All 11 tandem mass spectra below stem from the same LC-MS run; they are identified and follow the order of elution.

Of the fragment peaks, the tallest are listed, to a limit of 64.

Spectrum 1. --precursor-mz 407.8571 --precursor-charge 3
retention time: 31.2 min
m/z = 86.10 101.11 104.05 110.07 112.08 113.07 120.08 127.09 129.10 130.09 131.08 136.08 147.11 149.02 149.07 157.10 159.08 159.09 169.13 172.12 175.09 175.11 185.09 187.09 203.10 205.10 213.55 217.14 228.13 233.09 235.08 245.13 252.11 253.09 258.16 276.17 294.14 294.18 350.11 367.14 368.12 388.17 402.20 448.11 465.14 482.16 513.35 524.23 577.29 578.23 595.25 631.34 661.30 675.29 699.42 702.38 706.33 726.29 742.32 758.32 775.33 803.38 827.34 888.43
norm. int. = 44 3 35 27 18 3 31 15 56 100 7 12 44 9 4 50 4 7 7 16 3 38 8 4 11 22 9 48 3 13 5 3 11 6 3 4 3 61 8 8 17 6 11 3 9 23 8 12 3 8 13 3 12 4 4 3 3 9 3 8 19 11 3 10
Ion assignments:
y1	147.11
y2	294.18
y4	524.23
y5	661.30
y6	775.33
y6 2+	388.17
y7	888.43
b2	203.10
y1-H2O	129.10
y1-NH3	130.09
y2-H2O	276.17
y6-NH3	758.32
b2-H2O	185.09
a2	175.11
internal TM-CO	205.10
internal MI-CO	217.14
internal IN	228.13
internal TM	233.09
internal MI	245.13
internal NH	252.11
internal HD	253.09
internal NHD	367.14
internal HDD	368.12
internal NHDD	482.16
immonium L/I	86.10
immonium K	101.11
immonium M	104.05
immonium H	110.07
immonium F	120.08
Proposed sequence: TTMINHDDFK (confidence 0.99)
Formula: C52H80N14O18S | Cleavages seen: 7 of 9 | Residues the ladder does not order: none

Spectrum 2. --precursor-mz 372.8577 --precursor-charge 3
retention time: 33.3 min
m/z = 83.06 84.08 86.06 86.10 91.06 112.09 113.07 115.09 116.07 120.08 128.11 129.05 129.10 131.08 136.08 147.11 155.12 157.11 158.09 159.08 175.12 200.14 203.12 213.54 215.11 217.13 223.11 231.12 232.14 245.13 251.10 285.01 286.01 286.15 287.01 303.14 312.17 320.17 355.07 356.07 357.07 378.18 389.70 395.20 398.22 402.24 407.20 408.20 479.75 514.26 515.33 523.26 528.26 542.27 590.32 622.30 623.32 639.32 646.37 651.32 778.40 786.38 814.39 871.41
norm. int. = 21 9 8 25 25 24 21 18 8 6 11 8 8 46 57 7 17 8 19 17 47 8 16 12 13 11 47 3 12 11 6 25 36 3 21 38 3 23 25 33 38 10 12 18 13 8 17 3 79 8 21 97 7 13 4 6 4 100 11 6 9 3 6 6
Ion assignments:
y1	175.12
y2	232.14
y3	395.20
y4	542.27
y5	639.32
y5 2+	320.17
y6 2+	398.22
y7 2+	479.75
y8 2+	523.26
b2	159.08
y1-H2O	157.11
y1-NH3	158.09
y2-NH3	215.11
y3-NH3	378.18
y5-NH3	622.30
y6-NH3	778.40
y6-NH3 2+	389.70
y8-H2O 2+	514.26
a2	131.08
internal PF-CO	217.13
internal SY-CO	223.11
internal PF	245.13
internal SY	251.10
internal SYR	407.20
immonium R-NH3	112.09
immonium F	120.08
immonium Y	136.08
Proposed sequence: ASYRPFYGR (confidence 0.99)
Formula: C52H73N15O13 | Cleavages seen: 8 of 8 | Residues the ladder does not order: none

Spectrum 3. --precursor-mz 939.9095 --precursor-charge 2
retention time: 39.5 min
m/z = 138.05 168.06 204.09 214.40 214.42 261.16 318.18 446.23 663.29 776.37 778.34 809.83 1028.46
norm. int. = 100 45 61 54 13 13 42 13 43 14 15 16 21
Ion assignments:
y4	318.18
y6	446.23
y8	663.29
y9	776.37
y11	1028.46
b2	261.16
b15 2+	809.83
Proposed sequence: IFNEM(+15.99)EAHDLGC(+57.02)GAGGGK (confidence 0.90)
Formula: C77H119N23O28S2 | Cleavages seen: 7 of 17 | Residues the ladder does not order: I1-F2, N3-A7, H8-D9, G11-C12, G13-A14, G16-K18

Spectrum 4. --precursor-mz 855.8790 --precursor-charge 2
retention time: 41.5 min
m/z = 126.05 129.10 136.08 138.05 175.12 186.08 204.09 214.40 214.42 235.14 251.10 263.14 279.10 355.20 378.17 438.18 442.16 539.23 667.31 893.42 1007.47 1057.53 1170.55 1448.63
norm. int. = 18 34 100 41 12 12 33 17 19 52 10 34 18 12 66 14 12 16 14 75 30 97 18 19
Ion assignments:
y3	438.18
y4	539.23
y7	893.42
y8	1007.47
y9	1170.55
y10 2+	667.31
y11	1448.63
b2	263.14
b3	378.17
y1-H2O	129.10
a2	235.14
internal YD-CO	251.10
internal YD	279.10
internal PEK	355.20
internal YDY	442.16
immonium Y	136.08
Proposed sequence: VYDYYNPEKTC(+57.02)MK (confidence 0.99)
Formula: C76H111N17O24S2 | Cleavages seen: 7 of 12 | Residues the ladder does not order: V1-Y2, P7-K9, C11-K13

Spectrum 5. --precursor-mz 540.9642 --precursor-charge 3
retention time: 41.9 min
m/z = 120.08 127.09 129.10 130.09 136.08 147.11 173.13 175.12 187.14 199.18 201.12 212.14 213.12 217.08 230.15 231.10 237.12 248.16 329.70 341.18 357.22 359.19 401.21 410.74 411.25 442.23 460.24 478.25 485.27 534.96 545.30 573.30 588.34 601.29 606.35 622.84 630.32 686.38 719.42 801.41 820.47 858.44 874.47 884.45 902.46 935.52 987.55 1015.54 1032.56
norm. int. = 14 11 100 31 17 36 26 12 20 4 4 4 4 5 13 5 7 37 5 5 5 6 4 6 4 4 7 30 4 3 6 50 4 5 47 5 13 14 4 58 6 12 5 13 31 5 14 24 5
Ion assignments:
y1	147.11
y2	248.16
y4	478.25
y5	606.35
y6	719.42
y7	820.47
y7 2+	410.74
y8	935.52
b2	201.12
b3	357.22
b5	573.30
b6	686.38
b7	801.41
b7 2+	401.21
b8	902.46
b9	1015.54
b11 2+	622.84
y1-H2O	129.10
y1-NH3	130.09
y2-H2O	230.15
y3-H2O	359.19
y4-H2O	460.24
y5-H2O	588.34
b8-H2O	884.45
a2	173.13
a5	545.30
a9	987.55
precursor-H2O 3+	534.96
internal SE	217.08
internal TE	231.10
Proposed sequence: SLRSEIDTIKTETK (confidence 0.99)
Formula: C68H121N19O26 | Cleavages seen: 11 of 13 | Residues the ladder does not order: S1-L2, S4-E5

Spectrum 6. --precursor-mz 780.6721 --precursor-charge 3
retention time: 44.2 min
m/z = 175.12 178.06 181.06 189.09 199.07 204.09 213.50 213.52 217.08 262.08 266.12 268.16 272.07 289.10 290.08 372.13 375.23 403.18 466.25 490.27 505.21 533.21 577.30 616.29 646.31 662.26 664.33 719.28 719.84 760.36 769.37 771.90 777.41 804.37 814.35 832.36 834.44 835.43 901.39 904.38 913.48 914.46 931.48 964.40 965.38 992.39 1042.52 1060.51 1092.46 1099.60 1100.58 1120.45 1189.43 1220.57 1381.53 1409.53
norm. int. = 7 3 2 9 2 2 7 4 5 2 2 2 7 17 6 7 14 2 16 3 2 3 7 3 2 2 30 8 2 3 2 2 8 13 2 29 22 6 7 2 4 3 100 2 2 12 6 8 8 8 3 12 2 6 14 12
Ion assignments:
y1	175.12
y3	375.23
y4	490.27
y5	577.30
y6	664.33
y7	777.41
y8	834.44
y9	931.48
y9 2+	466.25
y10	1060.51
y11	1220.57
b2	217.08
b4	533.21
b5	662.26
b6	719.28
b7	832.36
b8	992.39
b9	1120.45
b11	1409.53
y6-H2O	646.31
y9-H2O	913.48
y9-NH3	914.46
y10-H2O	1042.52
b2-H2O	199.07
b7-H2O	814.35
a2	189.09
a7	804.37
a8	964.40
a9	1092.46
a11	1381.53
internal EC(+57.02)-CO	262.08
internal PGL	268.16
internal EC(+57.02)-H2O	272.07
internal C(+57.02)Q	289.10
internal EC(+57.02)	290.08
internal LSSD	403.18
Proposed sequence: SEC(+57.02)REGIC(+57.02)QC(+57.02)EPGLSSDSLR (confidence 0.99)
Formula: C90H150N30O37S3 | Cleavages seen: 16 of 19 | Residues the ladder does not order: S1-E2, C3-R4, S18-L19

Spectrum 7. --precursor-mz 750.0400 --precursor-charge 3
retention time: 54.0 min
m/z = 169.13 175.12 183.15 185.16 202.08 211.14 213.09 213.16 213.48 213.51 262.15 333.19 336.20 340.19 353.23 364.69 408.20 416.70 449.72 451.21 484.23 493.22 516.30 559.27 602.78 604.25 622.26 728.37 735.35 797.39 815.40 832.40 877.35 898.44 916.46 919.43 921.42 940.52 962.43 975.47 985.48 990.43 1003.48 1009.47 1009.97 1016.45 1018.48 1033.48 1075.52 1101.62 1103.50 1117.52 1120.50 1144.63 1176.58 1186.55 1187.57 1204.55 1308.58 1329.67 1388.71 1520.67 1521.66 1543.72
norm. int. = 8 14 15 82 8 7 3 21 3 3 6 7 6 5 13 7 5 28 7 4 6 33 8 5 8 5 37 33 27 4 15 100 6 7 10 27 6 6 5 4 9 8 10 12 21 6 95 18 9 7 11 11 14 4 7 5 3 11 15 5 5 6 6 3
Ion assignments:
y1	175.12
y2	262.15
y3	333.19
y4	493.22
y5	622.26
y6	735.35
y7	832.40
y7 2+	416.70
y8	919.43
y9	1033.48
y10	1120.50
y12	1308.58
y14	1520.67
y18 2+	1018.48
b2	213.16
b8	940.52
b12	1329.67
y5-H2O	604.25
y8-H2O 2+	451.21
y9-NH3	1016.45
y18-H2O 2+	1009.47
y18-NH3 2+	1009.97
b18-NH3 2+	985.48
a2	185.16
internal LP-CO	183.15
internal SN	202.08
internal LP	211.14
internal PD	213.09
internal PLE	340.19
internal PVR	353.23
internal PVRY	516.30
internal PVRYPD	728.37
y14 M+1	1521.66
Proposed sequence: VLPVRYPDSTSNSPLEC(+57.02)ASR (confidence 0.99)
Formula: C95H154N28O33S | Cleavages seen: 13 of 19 | Residues the ladder does not order: V1-L2, P3-Y6, P7-D8, S9-T10

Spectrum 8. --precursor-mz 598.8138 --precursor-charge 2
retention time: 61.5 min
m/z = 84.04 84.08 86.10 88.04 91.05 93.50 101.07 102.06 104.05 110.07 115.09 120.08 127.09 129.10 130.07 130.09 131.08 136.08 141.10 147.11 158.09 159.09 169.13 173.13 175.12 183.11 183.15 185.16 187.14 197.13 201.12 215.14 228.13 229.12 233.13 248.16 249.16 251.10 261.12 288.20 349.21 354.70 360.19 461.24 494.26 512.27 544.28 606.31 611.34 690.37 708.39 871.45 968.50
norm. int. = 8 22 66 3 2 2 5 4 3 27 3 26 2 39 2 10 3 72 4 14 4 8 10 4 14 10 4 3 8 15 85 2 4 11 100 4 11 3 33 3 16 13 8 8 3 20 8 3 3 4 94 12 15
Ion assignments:
y1	147.11
y2	248.16
y3	349.21
y4	512.27
y5	611.34
y6	708.39
y6 2+	354.70
y7	871.45
b2	229.12
y1-H2O	129.10
y1-NH3	130.09
y4-H2O	494.26
a1	88.04
a2	201.12
internal PV-CO	169.13
internal PV	197.13
internal PY-CO	233.13
internal PY	261.12
internal YPV	360.19
internal PVYT	461.24
immonium K-NH3	84.08
immonium L/I	86.10
immonium Y	136.08
Proposed sequence: DLPYPVYTTK (confidence 0.99)
Formula: C57H85N11O17 | Cleavages seen: 8 of 9 | Residues the ladder does not order: D1-L2

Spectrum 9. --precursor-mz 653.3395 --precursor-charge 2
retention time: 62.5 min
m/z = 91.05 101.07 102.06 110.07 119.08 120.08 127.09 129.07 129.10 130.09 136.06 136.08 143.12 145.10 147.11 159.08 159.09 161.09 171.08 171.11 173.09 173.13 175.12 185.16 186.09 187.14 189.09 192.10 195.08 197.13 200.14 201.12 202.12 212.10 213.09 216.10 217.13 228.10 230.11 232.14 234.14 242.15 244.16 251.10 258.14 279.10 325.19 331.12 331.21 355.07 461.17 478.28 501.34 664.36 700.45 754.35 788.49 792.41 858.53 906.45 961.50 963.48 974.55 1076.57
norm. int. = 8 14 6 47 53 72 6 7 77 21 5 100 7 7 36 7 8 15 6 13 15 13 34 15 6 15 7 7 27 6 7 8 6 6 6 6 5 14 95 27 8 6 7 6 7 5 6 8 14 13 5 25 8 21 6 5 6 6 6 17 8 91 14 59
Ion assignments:
y1	175.12
y2	232.14
y3	331.21
y4	478.28
y5	664.36
y6	792.41
y7	906.45
y8	963.48
y9	1076.57
b2	230.11
b2-H2O	212.10
b2-NH3	213.09
b3-H2O	325.19
a2	202.12
internal IG-CO	143.12
internal IG	171.11
internal QI	242.15
immonium Q	101.07
immonium F	120.08
immonium W	159.09
Proposed sequence: TQIGNQWFVGR (confidence 0.99)
Formula: C59H88N18O16 | Cleavages seen: 9 of 10 | Residues the ladder does not order: T1-Q2

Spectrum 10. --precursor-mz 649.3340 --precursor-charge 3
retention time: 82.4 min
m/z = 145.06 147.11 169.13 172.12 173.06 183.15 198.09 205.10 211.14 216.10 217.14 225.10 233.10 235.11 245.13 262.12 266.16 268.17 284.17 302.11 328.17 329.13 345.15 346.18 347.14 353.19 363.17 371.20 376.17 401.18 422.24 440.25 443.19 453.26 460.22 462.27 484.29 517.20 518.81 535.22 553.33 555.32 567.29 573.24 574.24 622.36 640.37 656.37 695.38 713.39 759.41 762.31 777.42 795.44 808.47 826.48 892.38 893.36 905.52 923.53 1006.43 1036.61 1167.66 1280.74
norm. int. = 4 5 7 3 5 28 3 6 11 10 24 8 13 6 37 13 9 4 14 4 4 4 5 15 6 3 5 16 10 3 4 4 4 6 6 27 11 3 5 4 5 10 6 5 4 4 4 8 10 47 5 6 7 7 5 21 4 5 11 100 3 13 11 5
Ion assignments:
y1	147.11
y2	284.17
y3	371.20
y4	484.29
y5	555.32
y6	656.37
y7	713.39
y8	826.48
y9	923.53
y9 2+	462.27
y10	1036.61
y10 2+	518.81
y11	1167.66
y12	1280.74
b2	173.06
b5	535.22
y2-H2O	266.16
y3-H2O	353.19
y7-H2O	695.38
y8-H2O	808.47
y9-H2O	905.52
y9-H2O 2+	453.26
b3-H2O	302.11
b5-H2O	517.20
b7-NH3	762.31
b8-NH3	893.36
b9-NH3	1006.43
a2	145.06
internal LP-CO	183.15
internal NT-H2O	198.09
internal TM-CO	205.10
internal LP	211.14
internal NT	216.10
internal ML-CO	217.14
internal SH	225.10
internal TM	233.10
internal ML	245.13
internal FN	262.12
internal PLG	268.17
internal TML-H2O	328.17
internal NTM-H2O	329.13
internal FNT-H2O	345.15
internal TML	346.18
internal NTM	347.14
internal FNT	363.17
internal MLM	376.17
internal PLGTA	440.25
internal NTML	460.22
internal PLGTAL	553.33
Proposed sequence: GDFNTMLMLPLGTALSHK (confidence 0.99)
Formula: C86H140N22O25S2 | Cleavages seen: 14 of 17 | Residues the ladder does not order: G1-D2, F3-T5

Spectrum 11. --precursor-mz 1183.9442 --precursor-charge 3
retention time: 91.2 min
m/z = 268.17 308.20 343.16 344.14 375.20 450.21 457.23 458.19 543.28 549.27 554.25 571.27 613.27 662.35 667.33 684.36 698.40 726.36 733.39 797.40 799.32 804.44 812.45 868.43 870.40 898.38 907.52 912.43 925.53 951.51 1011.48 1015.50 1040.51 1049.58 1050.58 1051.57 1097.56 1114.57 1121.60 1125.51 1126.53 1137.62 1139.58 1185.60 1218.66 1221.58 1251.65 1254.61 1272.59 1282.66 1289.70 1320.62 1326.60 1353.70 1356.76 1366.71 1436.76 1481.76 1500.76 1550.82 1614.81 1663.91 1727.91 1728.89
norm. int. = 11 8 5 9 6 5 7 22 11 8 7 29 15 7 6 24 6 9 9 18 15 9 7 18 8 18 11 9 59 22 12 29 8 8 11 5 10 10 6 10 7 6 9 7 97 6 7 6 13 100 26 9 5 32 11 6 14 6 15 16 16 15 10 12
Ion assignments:
y3	450.21
y4	613.27
y5	726.36
y6	797.40
y7	868.43
y8	1015.50
y9	1114.57
y10	1185.60
y11	1282.66
y12	1353.70
y13	1500.76
y14	1614.81
y15	1727.91
b3	343.16
b4	458.19
b5	571.27
b6	684.36
b7	812.45
b8	925.53
b10	1137.62
b14	1481.76
b29 2+	1550.82
y6-CH4SO	733.39
y7-CH4SO	804.44
y8-CH4SO	951.51
y9-NH3 2+	549.27
y10-CH4SO	1121.60
y11-CH4SO	1218.66
y12-CH4SO	1289.70
y13-CH4SO	1436.76
b5-NH3	554.25
b6-NH3	667.33
b8-H2O	907.52
a5	543.28
internal PAV	268.17
internal IDD	344.14
internal LNF	375.20
internal IDDL	457.23
Proposed sequence: NIDDLIKIPDGTGEQNVLNFAPAVFAALYM(+15.99)QR (confidence 0.99)
Formula: C159H249N41O49S | Cleavages seen: 21 of 31 | Residues the ladder does not order: N1-D3, P9-D10, G11-E14, Q15-V17, M30-R32

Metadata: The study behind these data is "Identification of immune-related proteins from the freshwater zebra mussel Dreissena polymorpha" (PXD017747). Sampled organism(s): Dreissena polymorpha. Digestion enzyme: trypsin. Mass spectrometer used: Q Exactive HF.